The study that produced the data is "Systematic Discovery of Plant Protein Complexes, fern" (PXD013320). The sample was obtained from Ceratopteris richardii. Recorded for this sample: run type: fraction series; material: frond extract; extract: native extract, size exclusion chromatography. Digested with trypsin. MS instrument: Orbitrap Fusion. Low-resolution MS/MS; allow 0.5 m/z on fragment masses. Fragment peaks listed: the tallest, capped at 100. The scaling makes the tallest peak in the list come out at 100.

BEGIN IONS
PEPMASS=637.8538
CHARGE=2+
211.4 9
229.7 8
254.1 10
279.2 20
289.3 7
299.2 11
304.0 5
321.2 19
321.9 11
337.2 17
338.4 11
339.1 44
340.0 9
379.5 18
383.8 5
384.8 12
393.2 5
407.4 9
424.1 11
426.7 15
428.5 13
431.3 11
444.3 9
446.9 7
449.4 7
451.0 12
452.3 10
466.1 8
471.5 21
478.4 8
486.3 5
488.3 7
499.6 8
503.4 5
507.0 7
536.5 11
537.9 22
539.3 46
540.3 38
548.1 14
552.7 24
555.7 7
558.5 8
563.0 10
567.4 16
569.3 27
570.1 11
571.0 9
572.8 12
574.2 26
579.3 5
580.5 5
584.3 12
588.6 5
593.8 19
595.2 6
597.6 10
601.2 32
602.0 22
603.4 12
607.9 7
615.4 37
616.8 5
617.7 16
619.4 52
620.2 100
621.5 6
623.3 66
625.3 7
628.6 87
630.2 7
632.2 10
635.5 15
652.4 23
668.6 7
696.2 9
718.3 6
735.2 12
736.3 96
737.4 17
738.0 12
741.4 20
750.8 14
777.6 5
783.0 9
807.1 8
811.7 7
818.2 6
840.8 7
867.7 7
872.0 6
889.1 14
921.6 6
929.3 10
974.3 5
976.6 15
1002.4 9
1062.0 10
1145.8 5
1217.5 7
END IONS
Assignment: LVAAAILPFGSES (confidence 0.90)
Molecular formula: C59H95N13O18 | Mass error: +1.0 ppm | Explained intensity: 23% | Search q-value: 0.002 | From protein: NADH dehydrogenase [ubiquinone] 1 alpha subcomplex assembly factor 3 (KP509_01G055600, A0A8T2VGS7) | Location: 147-159 | Protein's organism: Ceratopteris richardii
Marked peaks: y7 736.3; prec-H2O²⁺ 628.6; y6 623.3; b6 539.3; b7 652.4; b4-H2O 337.2; y7 iso1 737.4; y7-H2O 718.3